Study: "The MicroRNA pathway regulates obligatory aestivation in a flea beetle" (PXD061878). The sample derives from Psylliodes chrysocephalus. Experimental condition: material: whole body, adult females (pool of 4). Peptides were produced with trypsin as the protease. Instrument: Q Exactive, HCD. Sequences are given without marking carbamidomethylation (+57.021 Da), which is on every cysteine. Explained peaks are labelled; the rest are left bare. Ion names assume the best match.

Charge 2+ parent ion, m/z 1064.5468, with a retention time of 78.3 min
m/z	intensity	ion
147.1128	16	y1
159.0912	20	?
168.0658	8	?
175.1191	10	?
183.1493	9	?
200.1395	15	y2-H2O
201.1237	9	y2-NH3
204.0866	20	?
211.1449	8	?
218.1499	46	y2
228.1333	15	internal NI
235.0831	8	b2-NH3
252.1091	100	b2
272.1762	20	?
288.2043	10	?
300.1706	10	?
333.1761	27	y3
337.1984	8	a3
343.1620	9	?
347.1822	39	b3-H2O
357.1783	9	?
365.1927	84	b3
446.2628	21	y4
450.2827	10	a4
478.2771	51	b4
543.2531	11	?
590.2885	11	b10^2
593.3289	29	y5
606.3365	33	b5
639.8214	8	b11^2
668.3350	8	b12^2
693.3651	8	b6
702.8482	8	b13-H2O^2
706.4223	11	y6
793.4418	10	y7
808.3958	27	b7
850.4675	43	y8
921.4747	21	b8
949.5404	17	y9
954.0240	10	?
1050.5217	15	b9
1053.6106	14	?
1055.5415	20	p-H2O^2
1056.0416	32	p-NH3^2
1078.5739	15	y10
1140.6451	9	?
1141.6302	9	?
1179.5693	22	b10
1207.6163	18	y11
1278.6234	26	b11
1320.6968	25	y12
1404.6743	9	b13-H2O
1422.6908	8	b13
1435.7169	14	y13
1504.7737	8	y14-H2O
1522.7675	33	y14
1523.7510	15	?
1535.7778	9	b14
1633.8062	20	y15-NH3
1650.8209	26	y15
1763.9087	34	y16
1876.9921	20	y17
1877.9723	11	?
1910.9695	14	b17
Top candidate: HNIIQSDIEEVGSLFLDAK [99%]
Modified residues: none | Chemical formula: C94H150N24O32 | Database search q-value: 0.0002 | Stretches of unproven order: H1-N2